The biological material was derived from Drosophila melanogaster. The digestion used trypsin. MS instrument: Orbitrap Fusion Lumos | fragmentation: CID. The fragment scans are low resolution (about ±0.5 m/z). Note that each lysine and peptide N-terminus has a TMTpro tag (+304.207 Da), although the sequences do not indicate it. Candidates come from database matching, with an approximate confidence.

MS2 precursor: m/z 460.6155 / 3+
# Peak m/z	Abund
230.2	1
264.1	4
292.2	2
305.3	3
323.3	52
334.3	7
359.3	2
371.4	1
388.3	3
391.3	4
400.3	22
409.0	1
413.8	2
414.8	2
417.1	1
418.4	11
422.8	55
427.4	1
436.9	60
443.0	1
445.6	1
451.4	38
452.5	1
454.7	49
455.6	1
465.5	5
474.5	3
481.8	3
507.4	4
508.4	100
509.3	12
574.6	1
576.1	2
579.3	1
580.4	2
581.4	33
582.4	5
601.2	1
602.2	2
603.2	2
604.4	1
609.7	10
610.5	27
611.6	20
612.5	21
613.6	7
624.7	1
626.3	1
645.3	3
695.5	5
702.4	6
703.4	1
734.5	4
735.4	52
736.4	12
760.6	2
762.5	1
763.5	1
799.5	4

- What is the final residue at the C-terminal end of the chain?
  It is lysine (K).

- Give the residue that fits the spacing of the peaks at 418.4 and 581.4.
  Spacing 163.0 -> tyrosine (Y), residue mass 163.1.

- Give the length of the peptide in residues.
  Residue count: 7.

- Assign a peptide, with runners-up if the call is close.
  IYPGHGK [99%]

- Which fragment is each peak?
  y2	508.4
b5^2	436.9
y3^2	323.3
b4	735.4
parent-H2O^3	454.7
y1	451.4
b2	581.4
y5^2	400.3
y2 iso1	509.3
b4 iso1	736.4
b1	418.4
y4	702.4
b2 iso1	582.4
y5	799.5
y6^2	481.8
y3	645.3
b4-H2O^2	359.3
y1 iso1	452.5
y4 iso1	703.4

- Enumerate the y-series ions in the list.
  y1, y2, y3, y4, y5 and y6.

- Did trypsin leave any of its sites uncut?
  The peptide contains none.

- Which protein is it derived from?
  Large ribosomal subunit protein eL24 (RpL24, Q9VJY6), residues 13 to 19.